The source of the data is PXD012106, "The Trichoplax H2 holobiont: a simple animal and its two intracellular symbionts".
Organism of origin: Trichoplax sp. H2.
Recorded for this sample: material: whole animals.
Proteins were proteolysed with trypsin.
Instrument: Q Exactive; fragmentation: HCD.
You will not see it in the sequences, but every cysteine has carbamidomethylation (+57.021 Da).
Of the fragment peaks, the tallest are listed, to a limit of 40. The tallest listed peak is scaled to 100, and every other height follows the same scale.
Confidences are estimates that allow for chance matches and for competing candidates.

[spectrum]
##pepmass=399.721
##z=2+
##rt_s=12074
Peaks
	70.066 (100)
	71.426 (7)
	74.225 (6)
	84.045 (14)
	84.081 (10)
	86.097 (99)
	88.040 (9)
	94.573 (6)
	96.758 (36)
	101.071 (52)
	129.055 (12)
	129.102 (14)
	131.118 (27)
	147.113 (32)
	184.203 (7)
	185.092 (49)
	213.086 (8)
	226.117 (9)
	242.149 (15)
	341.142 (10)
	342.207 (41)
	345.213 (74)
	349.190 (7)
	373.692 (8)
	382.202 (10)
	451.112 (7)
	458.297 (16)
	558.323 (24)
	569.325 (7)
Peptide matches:
  DPQIPTK (highly likely, 95%)
Formula: C35H59N9O12
Calculated monoisotopic mass: 797.4283 Da
Intensity explained: 78%
Bonds covered: 5 of 6
Source protein: MAGUK p55 subfamily member 2 (TRIADDRAFT_63748, B3RRY4)
Location: 254-260
Order taken from the database: P5-T6
Ions assigned: 70.066 is immonium P, 84.045 is immonium Q-NH3, 84.081 is immonium K-NH3, 86.097 is immonium L/I, 88.040 is a1+, 101.071 is immonium Q, 129.102 is y1-H2O+, 147.113 is y1+, 185.092 is a2+, 213.086 is b2+, 226.117 is internal PQ, 242.149 is internal QI, 341.142 is b3+, 342.207 is y6++, 345.213 is y3+, 458.297 is y4+, 569.325 is y5-NH3+